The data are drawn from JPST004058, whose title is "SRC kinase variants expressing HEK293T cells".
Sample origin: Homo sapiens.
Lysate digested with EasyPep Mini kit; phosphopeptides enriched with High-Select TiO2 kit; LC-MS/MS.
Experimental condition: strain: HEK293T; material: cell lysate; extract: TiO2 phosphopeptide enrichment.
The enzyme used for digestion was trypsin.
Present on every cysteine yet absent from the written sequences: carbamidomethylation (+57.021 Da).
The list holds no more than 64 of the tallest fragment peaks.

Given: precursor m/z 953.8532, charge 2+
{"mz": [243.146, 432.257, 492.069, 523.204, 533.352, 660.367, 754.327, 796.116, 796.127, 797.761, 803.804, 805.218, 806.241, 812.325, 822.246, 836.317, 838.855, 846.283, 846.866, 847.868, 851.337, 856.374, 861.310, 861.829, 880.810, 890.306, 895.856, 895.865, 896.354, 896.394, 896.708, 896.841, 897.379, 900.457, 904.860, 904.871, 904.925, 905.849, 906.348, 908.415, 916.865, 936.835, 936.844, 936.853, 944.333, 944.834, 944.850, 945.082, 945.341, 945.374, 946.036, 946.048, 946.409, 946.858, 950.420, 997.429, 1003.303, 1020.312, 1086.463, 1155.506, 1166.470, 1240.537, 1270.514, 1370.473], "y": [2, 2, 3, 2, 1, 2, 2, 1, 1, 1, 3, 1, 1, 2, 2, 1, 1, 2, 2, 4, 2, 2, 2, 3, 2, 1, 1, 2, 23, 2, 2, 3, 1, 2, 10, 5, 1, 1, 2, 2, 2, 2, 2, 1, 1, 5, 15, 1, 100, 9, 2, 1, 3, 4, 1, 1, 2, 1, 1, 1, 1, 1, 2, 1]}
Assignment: QGPPCS[Phospho]DS[Phospho]EEEVERK (confidence 90%)
Modifications: phosphorylation on S6 and phosphorylation on S8 | Monoisotopic mass: 1905.6853 Da | Intensity explained: 52% | Backbone bonds with an ion: 4 of 14 | From protein: Ribosomal RNA-processing protein 8 (RRP8, O43159) | Protein positions: 99-113 | Observed mass: 1905.692 Da
Assigned peaks:
y3	432.26
y5	660.37
b7-NH3	805.22
y13-H3PO4++	812.33
b7	822.25
y13++	861.31
parent-H3PO4++	904.86
parent-H2O++	944.85
parent-NH3++	945.34
b9-H3PO4	1020.31